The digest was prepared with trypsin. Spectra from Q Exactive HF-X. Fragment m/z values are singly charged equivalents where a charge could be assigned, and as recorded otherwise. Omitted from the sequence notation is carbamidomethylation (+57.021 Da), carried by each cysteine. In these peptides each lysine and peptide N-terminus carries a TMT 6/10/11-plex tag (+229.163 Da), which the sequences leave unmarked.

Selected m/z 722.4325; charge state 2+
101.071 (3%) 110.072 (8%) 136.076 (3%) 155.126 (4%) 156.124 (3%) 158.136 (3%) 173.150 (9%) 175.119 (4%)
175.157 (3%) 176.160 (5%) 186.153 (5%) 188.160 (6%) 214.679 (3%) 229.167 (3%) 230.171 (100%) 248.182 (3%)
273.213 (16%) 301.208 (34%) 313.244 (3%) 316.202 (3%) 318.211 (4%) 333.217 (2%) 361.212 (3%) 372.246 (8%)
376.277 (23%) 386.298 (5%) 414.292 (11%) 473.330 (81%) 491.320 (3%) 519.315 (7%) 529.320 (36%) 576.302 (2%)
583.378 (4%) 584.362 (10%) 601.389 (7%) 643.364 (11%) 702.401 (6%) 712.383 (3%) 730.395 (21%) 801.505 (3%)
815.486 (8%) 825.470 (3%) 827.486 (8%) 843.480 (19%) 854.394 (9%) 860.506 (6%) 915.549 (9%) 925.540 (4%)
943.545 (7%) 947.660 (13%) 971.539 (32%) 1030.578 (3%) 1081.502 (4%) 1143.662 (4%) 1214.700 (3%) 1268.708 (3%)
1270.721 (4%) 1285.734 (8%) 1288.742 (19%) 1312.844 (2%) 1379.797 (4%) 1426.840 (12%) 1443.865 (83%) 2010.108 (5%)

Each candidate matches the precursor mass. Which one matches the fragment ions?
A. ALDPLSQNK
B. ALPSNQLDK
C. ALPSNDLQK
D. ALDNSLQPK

Answer: D (ALDNSLQPK). Counting the matched b and y ions gives 7 for A, 5 for B, 5 for C and 14 for D.

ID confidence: 99%
Annotation:
101.071,imm Q
230.171,intact tag
273.213,a1
301.208,b1
376.277,y1
386.298,a2
414.292,b2
473.330,y2
529.320,b3
583.378,y3-H2O
584.362,y3-NH3
601.389,y3
643.364,b4
702.401,a5
712.383,b5-H2O
730.395,b5
801.505,y5
815.486,a6
825.470,b6-H2O
843.480,b6
915.549,y6
943.545,a7
971.539,b7
1030.578,y7
1143.662,y8
1443.865,parent